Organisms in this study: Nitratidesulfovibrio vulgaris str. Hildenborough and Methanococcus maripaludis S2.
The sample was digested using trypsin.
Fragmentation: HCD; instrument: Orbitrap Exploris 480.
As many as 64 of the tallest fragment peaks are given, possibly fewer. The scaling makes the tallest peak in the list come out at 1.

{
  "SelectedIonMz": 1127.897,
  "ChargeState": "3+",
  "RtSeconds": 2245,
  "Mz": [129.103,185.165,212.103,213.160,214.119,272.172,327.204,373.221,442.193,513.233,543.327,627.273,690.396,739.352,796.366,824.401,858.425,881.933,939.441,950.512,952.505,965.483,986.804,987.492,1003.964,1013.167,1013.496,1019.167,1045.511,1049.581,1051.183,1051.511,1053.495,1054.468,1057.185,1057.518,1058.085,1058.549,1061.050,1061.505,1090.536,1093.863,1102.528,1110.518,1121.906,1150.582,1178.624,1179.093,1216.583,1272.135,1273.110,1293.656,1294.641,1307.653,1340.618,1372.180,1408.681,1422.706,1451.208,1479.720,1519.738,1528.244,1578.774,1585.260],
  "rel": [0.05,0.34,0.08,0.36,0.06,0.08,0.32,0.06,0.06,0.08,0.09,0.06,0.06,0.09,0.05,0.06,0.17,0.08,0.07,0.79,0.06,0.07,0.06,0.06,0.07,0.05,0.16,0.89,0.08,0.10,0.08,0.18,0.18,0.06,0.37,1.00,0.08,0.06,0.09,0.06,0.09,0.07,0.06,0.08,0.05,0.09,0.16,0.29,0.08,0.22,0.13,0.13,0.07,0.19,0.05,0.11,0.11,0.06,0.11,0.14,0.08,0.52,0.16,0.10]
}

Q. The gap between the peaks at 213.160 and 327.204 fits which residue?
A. Gap: 114.044 | Match: asparagine (N) | Residue mass: 114.043

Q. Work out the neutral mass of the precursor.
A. It is 3380.669 Da, since (m/z − 1.00728) × 3 gives that value.

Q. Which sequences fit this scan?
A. IVNPGGTEAWGWGKNVHGLDDEVPYFGITPR (near certain, 99%)

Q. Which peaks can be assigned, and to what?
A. 185.165 (a2), 212.103 (NP internal), 213.160 (b2), 214.119 (VN internal), 272.172 (y2), 327.204 (b3), 373.221 (y3), 442.193 (PGGTE internal), 513.233 (PGGTEA internal), 543.327 (y5), 690.396 (y6), 858.425 (y15++), 950.512 (y8), 1019.167 (y28+++), 1049.581 (y9), 1057.185 (y29+++), 1057.518 (y29+++ iso1), 1102.528 (b21++), 1150.582 (y20++), 1178.624 (y10), 1179.093 (y21++), 1216.583 (b23++), 1272.135 (y22++), 1293.656 (y11), 1307.653 (y23++), 1372.180 (y24++), 1408.681 (y12), 1422.706 (y25++), 1451.208 (y26++), 1479.720 (y27++), 1519.738 (y28-NH3++), 1528.244 (y28++), 1578.774 (y14), 1585.260 (y29++)